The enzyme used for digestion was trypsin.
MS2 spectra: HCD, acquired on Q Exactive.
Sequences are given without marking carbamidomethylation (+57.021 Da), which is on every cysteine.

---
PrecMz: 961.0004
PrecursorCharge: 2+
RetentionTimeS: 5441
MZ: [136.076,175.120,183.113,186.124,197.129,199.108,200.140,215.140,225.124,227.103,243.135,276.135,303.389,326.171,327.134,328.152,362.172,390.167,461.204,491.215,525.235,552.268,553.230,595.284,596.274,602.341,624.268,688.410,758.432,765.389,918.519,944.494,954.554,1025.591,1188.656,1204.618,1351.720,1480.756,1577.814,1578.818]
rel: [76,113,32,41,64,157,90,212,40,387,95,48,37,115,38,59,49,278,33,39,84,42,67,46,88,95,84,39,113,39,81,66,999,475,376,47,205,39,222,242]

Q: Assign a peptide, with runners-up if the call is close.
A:
1. EITPEYYAPVGVWQIR, very high

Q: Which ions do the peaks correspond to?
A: 136.076 = Y immonium, 175.120 = y1, 197.129 = PV internal, 199.108 = TP internal, 215.140 = a2, 225.124 = b2-H2O, 227.103 = PE internal, 243.135 = b2, 326.171 = b3-H2O, 327.134 = YY internal, 328.152 = TPE internal, 390.167 = PEY internal, 491.215 = TPEY internal, 552.268 = b5-H2O, 553.230 = PEYY internal, 602.341 = y4, 624.268 = PEYYA internal, 758.432 = y6, 954.554 = y8, 1025.591 = y9, 1188.656 = y10, 1351.720 = y11, 1480.756 = y12, 1577.814 = y13, 1578.818 = y13 iso1

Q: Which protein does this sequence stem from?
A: DNA repair protein (HNP85_000706, A0A8T4CKX4), residues 336 to 351; the same sequence is also encoded elsewhere (other genes: 12).

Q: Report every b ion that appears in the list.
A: b2.